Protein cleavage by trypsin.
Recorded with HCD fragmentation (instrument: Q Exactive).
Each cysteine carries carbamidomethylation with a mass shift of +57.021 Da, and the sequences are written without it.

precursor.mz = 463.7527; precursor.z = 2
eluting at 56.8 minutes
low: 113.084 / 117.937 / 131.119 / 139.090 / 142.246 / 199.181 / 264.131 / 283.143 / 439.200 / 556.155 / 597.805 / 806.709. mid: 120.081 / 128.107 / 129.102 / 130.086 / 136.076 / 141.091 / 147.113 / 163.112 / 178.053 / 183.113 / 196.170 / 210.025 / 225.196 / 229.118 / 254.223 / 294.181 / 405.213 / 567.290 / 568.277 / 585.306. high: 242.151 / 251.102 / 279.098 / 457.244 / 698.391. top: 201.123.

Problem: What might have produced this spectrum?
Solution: DLLQYFK - 98%

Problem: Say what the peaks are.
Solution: 147.113 (y1); 294.181 (y2); 457.244 (y3); 585.306 (y4); 698.391 (y5); 229.118 (b2); 129.102 (y1-18); 130.086 (y1-17); 567.290 (y4-18); 568.277 (y4-17); 201.123 (a2); 242.151 (internal-LQ); 405.213 (internal-LQY); 439.200 (internal-QYF); 120.081 (imm(F)); 136.076 (imm(Y))

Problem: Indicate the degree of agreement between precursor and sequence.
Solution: The error is -0.1 ppm relative to the theoretical m/z of 463.7527.

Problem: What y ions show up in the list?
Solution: y1, y2, y3, y4 and y5.

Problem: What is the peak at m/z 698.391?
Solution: The signal at m/z 698.391 corresponds to y5, namely the last 5 residues (LQYFK), charge 1+.

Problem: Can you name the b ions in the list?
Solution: b2.